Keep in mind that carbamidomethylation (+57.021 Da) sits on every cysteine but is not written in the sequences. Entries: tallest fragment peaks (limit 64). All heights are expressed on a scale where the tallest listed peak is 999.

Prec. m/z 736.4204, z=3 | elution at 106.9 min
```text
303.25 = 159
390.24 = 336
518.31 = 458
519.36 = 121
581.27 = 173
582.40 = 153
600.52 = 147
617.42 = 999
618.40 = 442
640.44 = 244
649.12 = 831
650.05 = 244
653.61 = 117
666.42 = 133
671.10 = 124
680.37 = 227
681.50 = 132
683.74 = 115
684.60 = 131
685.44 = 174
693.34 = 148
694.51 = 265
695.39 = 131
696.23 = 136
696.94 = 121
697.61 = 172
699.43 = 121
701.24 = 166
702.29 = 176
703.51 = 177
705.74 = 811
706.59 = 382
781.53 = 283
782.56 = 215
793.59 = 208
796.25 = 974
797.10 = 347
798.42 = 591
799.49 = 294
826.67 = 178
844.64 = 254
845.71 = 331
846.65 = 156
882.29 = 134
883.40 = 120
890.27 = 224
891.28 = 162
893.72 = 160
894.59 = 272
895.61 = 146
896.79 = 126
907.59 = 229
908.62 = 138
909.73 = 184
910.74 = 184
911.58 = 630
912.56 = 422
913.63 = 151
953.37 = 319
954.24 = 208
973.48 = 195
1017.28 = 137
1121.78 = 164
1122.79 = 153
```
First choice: ISNIQEILPLLEQVVQSGAR, probability 0.99
Modified residues: none
Chemical formula: C97H167N27O31
Error: +3.3 ppm
Share of listed intensity explained: 56%
Order not shown by the fragments: I1-Q5, Q13-V14, G18-A19
Peaks accounted for: y3 at 303.25 | y4 at 390.24 | y5 at 518.31 | y6 at 617.42 | y8 at 844.64 | y9 at 973.48 | y11^2+ at 600.52 | y12^2+ at 649.12 | y13^2+ at 705.74 | y15^2+ at 826.67 | b6 at 685.44 | b7 at 798.42 | b8 at 911.58 | b10 at 1121.78 | b14^2+ at 796.25 | b15^2+ at 845.71 | b16^2+ at 909.73 | b17^2+ at 953.37 | b19^2+ at 1017.28 | y7-17 at 699.43 | y5 iso1 at 519.36 | y6 iso1 at 618.40 | b7 iso1 at 799.49 | b8 iso1 at 912.56

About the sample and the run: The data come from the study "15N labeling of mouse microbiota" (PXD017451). Proteins were cut into peptides with trypsin. Fragmentation was carried out by CID, with LTQ Orbitrap Elite as the instrument. Fragment m/z values are accurate only to about 0.5.